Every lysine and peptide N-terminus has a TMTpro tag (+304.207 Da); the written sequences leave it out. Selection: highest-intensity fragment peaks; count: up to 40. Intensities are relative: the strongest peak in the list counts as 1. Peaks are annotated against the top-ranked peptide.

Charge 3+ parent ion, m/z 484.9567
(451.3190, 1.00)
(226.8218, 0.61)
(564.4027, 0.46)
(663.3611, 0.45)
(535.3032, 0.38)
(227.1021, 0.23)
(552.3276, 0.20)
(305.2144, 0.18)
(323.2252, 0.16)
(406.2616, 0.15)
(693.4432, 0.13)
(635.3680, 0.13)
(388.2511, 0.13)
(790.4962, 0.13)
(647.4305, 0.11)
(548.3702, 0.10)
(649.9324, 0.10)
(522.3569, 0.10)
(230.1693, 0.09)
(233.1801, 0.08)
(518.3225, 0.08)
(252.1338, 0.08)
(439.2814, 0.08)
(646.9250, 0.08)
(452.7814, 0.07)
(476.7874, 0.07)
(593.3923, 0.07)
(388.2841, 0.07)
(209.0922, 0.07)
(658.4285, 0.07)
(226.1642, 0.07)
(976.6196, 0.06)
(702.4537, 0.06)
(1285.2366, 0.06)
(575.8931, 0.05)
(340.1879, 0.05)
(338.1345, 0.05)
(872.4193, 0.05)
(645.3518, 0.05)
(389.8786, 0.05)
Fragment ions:
- 451.3190: y1
- 226.1642: y1^2
- 564.4027: y2
- 693.4432: y3
- 790.4962: y4
- 406.2616: b1
- 535.3032: b2
- 663.3611: b3
- 645.3518: b3-H2O
- 635.3680: a3
- 209.0922: internal PE-H2O
- 227.1021: internal PE
- 340.1879: internal PEL
- 305.2144: tag ion
Possible identities:
- TEQPELK [99%]
Chemical formula: C52[13C]14H111N11[15N]4O20
Theoretical neutral mass: 1451.8481 Da
Precursor mass error: +0.1 ppm
From protein: Lycopene cyclase (Bd1730, Q6MMA6)
Location: 30-36
Taxon: Bdellovibrio bacteriovorus
Precursor neutral mass: 1451.848 Da
Residues the ladder does not order: none

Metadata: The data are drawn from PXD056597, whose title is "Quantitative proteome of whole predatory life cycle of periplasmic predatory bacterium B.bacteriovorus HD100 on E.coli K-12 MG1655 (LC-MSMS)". Taxonomy: Bdellovibrio bacteriovorus HD100. The sample: strain: HD100 and K-12 MG1655; material: cell pellet; genotype: wild type; medium: Ca/HEPES buffer. Digestion was done with trypsin. The instrument used was Orbitrap Fusion Lumos.